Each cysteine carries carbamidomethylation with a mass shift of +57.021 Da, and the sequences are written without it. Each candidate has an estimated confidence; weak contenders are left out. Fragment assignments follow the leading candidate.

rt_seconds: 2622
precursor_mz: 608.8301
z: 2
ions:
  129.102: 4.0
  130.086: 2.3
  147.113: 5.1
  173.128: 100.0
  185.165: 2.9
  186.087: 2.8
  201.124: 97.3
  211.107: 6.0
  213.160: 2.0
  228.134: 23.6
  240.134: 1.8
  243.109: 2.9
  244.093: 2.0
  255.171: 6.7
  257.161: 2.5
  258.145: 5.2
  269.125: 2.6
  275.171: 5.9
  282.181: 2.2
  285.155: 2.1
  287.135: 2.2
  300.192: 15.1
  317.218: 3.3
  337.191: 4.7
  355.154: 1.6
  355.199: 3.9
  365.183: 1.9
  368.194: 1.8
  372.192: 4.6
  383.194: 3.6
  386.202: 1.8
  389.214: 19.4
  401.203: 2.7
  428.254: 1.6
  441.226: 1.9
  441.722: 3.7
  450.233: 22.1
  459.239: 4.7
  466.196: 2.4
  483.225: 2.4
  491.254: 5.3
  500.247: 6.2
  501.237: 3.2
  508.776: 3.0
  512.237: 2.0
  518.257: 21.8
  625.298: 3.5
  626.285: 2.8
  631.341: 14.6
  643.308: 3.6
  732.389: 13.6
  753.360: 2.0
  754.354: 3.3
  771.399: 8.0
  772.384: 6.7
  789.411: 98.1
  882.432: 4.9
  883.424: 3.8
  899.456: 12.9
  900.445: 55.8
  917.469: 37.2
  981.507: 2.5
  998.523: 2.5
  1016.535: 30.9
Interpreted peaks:
147.11 → y1 +K
275.17 → y2 +Q
389.21 → y3 +N
518.26 → y4 +E
631.34 → y5 +I
732.39 → y6 +T
789.41 → y7 +G
917.47 → y8 +Q
459.24 → y8(2+)
1016.54 → y9 +V
508.78 → y9(2+)
201.12 → b2 +SL
300.19 → b3 +V
428.25 → b4 +Q
129.10 → y1-H2O
130.09 → y1-NH3
257.16 → y2-H2O
258.15 → y2-NH3
372.19 → y3-NH3
500.25 → y4-H2O
771.40 → y7-H2O
772.38 → y7-NH3
386.20 → y7-H2O(2+)
899.46 → y8-H2O
900.45 → y8-NH3
450.23 → y8-H2O(2+)
998.52 → y9-H2O
282.18 → b3-H2O
173.13 → a2
185.17 → internal LV-CO
186.09 → internal QG
213.16 → internal LV
228.13 → internal VQ
243.11 → internal NQ
244.09 → internal EN
269.13 → internal QGT-H2O
285.16 → internal VQG
287.14 → internal QGT
401.20 → internal GTIE
Sequence: SLVQGTIENQK - 99%
Formula: C51H89N15O19
Monoisotopic mass: 1215.6459 Da
Precursor mass error: -0.2 ppm
Matched intensity: 89%
Cleavages seen: 9 of 10
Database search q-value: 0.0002
Protein match: Cytosolic-abundant heat soluble protein 2 (CAHS2, J7MDG6)
Location: 143-153
Neutral mass: 1215.646 Da
Order not shown by the fragments: S1-L2

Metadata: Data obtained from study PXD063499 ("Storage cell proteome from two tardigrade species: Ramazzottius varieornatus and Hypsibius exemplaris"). The study covers Ramazzottius varieornatus and Hypsibius exemplaris. The sample: material: storage cells; treatment: starved 48 h. Protein digestion was performed with trypsin. Peptides were fragmented with HCD and the spectra were recorded on Orbitrap Exploris 480.